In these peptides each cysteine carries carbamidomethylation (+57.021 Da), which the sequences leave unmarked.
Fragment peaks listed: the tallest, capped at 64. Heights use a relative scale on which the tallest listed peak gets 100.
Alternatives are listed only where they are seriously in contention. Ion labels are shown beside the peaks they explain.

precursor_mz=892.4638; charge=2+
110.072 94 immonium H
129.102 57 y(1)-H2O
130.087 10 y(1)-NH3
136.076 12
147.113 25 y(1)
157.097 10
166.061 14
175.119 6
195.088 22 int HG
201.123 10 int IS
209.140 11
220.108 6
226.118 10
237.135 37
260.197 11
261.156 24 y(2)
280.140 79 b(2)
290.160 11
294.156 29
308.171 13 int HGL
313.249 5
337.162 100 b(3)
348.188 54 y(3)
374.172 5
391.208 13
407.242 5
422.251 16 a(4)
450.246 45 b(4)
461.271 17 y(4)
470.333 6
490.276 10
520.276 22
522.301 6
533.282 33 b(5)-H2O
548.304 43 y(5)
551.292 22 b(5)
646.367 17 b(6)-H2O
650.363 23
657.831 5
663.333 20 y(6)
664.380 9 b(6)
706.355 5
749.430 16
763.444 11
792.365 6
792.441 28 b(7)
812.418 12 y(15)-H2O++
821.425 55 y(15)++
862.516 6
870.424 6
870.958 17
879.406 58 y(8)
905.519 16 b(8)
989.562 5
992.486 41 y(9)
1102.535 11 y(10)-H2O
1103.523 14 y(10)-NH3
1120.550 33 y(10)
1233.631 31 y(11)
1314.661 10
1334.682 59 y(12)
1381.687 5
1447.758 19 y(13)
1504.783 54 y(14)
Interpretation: (+43.01)-VHGLTLQISEDSLSNK
Estimated probability: 90%
Mass error: +1.0 ppm; Cleavages seen: 14 of 15; Protein match: Monofunctional C1-tetrahydrofolate synthase, mitochondrial (Mthfd1l, Q3V3R1); Organism: Mus musculus

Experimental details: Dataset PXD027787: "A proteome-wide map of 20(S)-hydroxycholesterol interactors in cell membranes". Source organism: Mus musculus. The sample: strain: NIH3T3; material: cell lysate; extract: biotinylated 20(S)-hydroxycholesterol probe pulldown. Protein cleavage by trypsin. Ions fragmented via HCD.